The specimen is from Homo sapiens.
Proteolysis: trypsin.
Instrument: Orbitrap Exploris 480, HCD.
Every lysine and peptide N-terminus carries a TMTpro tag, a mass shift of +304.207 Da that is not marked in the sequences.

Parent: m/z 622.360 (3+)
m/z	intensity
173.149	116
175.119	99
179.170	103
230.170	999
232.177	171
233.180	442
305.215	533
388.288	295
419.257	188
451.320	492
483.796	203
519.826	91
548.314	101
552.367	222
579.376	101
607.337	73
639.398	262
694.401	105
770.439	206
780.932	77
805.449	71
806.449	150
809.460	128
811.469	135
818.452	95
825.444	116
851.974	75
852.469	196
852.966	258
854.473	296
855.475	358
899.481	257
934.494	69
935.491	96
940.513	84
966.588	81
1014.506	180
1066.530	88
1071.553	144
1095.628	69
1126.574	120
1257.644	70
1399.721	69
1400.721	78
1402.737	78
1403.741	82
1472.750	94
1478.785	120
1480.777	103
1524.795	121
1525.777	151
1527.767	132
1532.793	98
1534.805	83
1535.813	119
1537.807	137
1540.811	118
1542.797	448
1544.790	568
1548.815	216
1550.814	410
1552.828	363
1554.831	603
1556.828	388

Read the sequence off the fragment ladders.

Neutral mass 1864.058 Da (precursor m/z 622.360, 3+).

y-ion ladder, read starting at the C-terminus, from H2O plus a proton (19.018):
y1 451.320: +432.302 = K(+304.21)
y2 552.367: +101.047 = T
y3 639.398: +87.031 = S
y4 770.439: +131.041 = M
y5 899.481: +129.042 = E
y6 1014.506: +115.025 = D
From the last y ion up to MH+: 850.56 = a gap (could be K(+304.21) + N, after taking off the terminal +304.21, in either order)

We read the b series from the N-terminus, starting from a proton (1.007):
b1 419.257: +418.250 = N with the terminal +304.21
b3 966.588: +547.331 = a gap (could be D + K(+304.21), in either order)
b4 1095.628: +129.040 = E

Between the cleavages of b 419.257 and y 1014.506, by the precursor mass: 432.31 = K(+304.21)

Assigned peptide NKDEMSTK, theoretical mass 1864.055 Da.

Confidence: 99%
Explained peaks: cleaved tag (305.22); y1 (451.32); y3 (639.40); y5 (899.48); y2 (552.37); y4 (770.44); b3(2+) (483.80); b1 (419.26); y6 (1014.51); b4(2+) (548.31); b3 (966.59); b4 (1095.63)